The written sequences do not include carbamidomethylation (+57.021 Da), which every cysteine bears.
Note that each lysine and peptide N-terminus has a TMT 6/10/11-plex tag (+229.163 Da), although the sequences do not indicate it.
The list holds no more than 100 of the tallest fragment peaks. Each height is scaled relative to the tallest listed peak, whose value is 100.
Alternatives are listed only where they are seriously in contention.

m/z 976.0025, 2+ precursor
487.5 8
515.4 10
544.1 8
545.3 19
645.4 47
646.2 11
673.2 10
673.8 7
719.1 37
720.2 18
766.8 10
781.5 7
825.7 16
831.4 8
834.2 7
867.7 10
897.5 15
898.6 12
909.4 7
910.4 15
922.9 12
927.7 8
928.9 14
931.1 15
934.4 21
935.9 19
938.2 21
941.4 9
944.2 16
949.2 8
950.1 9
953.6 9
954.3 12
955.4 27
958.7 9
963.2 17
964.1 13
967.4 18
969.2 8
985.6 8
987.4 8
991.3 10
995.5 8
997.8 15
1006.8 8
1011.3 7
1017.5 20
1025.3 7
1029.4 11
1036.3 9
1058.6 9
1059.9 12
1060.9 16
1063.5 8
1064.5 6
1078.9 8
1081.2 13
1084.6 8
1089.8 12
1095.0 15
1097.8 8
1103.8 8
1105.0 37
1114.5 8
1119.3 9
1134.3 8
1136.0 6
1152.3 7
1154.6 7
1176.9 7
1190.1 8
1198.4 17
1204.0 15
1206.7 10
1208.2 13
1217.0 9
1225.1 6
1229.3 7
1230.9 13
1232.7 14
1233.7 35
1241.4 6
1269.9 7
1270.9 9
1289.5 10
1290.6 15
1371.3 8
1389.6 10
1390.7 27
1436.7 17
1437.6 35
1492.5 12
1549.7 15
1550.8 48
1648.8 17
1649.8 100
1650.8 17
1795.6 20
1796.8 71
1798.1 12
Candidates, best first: {"LSDQCTGLQGFLVFH": "strong, 90%"}
Mass error: +1.7 ppm; Explained intensity: 10%; Bond coverage: 8 of 14; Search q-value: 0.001; Observed mass: 1949.990 Da; Cleavage: one end was not made by the enzyme; Residues whose order the peaks leave open: L1-D3, Q4-T6, L8-Q9, F14-H15
Matched peaks: {"515.4": "y4", "545.3": "b3", "934.4": "b6", "991.3": "b7", "1017.5": "y9", "1232.7": "b9", "1289.5": "b10", "1436.7": "b11", "1549.7": "b12", "1648.8": "b13"}

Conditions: Sample origin: Homo sapiens. The digesting enzyme was trypsin. Acquisition details: instrument Orbitrap Fusion, fragmentation CID. MS2 resolution: low (0.5 m/z tolerance).